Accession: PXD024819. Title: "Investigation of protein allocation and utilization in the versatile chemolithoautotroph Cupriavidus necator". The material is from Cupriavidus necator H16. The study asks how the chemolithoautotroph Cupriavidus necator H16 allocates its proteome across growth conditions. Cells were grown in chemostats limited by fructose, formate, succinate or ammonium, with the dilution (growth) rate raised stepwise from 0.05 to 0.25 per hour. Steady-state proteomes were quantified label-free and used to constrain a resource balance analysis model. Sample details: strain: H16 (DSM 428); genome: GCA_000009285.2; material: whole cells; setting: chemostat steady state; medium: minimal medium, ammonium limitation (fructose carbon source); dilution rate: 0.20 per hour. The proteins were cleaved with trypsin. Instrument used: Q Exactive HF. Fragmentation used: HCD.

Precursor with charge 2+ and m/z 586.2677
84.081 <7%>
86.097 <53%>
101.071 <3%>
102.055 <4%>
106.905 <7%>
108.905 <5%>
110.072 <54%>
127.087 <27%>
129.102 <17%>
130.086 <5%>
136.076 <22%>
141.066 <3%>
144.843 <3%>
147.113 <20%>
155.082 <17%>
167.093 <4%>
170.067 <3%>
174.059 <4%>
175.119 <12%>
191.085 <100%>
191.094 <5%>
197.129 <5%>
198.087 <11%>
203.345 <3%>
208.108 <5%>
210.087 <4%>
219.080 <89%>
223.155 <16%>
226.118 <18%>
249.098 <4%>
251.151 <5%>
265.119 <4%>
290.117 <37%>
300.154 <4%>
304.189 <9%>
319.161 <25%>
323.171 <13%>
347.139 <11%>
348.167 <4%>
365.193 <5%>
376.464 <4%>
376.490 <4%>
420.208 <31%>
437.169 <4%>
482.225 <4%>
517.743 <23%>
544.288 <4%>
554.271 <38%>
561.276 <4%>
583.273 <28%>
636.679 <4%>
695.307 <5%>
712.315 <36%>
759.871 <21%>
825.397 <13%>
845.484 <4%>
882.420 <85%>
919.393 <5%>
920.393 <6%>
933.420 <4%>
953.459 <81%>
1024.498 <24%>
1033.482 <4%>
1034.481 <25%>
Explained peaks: 84.08 [imm K-NH3] | 86.10 [imm L/I] | 102.06 [imm E] | 129.10 [y1-H2O] | 130.09 [y1-NH3] | 136.08 [imm Y] | 147.11 [y1] | 155.08 [b2-CH4SO] | 191.09 [a2] | 219.08 [b2] | 226.12 [b3-CH4SO] | 265.12 [int YT] | 290.12 [b3] | 300.15 [int GLE] | 319.16 [y3] | 347.14 [b4] | 420.21 [y4] | 437.17 [int YTGD] | 554.27 [parent-CH4SO(2+)] | 583.27 [y5] | 712.32 [y6] | 825.40 [y7] | 882.42 [y8] | 953.46 [y9] | 1024.50 [y10]
Proposed sequence: M(ox)AAGLEYTGDK (99%)
Mods: oxidation on M1
Theoretical neutral mass: 1170.5227 Da
Mass error: -1.6 ppm
Explained intensity: 70%
Cleavages seen: 9 of 10
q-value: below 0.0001
Protein match: Alanine--tRNA ligase (alaS, Q0K823)
Measured neutral mass: 1170.521 Da